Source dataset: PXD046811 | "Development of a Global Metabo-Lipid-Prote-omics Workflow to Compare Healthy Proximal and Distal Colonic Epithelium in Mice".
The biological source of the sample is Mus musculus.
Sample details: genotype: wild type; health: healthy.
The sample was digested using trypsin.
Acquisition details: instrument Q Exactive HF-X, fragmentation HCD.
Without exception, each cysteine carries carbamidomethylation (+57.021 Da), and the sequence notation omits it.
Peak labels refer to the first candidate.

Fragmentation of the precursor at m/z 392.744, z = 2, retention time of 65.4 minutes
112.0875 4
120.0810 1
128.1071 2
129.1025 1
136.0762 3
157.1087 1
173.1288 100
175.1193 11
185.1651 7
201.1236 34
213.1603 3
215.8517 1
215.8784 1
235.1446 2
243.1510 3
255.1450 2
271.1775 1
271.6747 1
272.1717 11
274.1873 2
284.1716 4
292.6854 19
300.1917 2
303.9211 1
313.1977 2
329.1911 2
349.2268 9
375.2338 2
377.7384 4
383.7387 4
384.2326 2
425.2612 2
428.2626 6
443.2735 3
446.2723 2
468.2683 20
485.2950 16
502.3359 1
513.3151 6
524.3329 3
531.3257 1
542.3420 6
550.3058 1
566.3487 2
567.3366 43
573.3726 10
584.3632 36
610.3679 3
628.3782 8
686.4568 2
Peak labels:
y1 175.1193
y2 272.1717
y3 329.1911
y4 485.2950
y4(2+) 243.1510
y5 584.3632
y5(2+) 292.6854
y6(2+) 349.2268
b2 201.1236
b3 300.1917
b5 513.3151
b6 610.3679
y1-18 157.1087
y2-17 255.1450
y4-17 468.2683
y5-17 567.3366
y5-17(2+) 284.1716
a2 173.1288
precursor-18(2+) 383.7387
precursor-17(2+) 384.2326
int. LV-28 185.1651
int. LV 213.1603
int. VRG 313.1977
R-17 immonium 112.0875
What it could be:
1) SLVRGPR, about even, 40%
2) SLVRPGR, less likely, 30%
3) VTVPGRR, less likely, 10%
Precursor neutral mass: 783.473 Da